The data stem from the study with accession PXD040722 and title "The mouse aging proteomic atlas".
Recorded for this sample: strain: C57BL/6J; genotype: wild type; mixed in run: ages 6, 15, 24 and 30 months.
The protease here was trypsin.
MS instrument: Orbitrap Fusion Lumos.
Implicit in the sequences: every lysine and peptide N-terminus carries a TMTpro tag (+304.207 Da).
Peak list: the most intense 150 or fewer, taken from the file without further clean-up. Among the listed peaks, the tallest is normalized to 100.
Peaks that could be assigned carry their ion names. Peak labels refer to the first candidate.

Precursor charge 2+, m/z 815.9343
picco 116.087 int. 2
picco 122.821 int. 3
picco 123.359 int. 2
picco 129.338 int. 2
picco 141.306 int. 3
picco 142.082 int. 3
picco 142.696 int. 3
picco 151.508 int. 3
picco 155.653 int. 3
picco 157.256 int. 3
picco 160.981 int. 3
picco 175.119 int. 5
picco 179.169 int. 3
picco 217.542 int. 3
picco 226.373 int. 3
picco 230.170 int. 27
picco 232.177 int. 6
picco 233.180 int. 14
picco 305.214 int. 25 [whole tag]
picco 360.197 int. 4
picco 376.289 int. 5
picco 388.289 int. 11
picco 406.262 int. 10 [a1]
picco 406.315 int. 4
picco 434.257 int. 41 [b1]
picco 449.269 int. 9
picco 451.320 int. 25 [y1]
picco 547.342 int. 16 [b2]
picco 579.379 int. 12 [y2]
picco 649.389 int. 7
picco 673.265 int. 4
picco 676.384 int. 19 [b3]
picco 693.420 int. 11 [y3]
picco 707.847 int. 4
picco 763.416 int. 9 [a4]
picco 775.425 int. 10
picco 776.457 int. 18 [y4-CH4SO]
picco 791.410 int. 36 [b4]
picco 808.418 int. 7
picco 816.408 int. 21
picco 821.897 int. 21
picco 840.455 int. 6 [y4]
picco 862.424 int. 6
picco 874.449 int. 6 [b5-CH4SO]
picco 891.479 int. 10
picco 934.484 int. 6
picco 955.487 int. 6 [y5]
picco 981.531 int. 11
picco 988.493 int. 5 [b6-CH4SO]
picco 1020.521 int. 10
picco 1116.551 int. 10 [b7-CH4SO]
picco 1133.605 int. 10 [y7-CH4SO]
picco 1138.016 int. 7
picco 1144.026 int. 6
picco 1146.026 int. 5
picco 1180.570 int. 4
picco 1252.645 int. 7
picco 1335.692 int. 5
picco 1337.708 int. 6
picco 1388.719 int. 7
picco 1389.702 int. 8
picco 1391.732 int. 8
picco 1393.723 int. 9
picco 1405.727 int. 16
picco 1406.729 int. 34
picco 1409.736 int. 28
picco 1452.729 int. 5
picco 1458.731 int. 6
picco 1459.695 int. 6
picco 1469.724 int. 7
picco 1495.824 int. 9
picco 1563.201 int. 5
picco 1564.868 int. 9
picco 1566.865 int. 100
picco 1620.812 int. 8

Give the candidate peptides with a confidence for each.
ELEDM[Oxidation]NQK
Est. probability: 99%

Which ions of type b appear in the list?
b1, b2, b3 and b4.

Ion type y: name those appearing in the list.
y1, y2, y3, y4 and y5.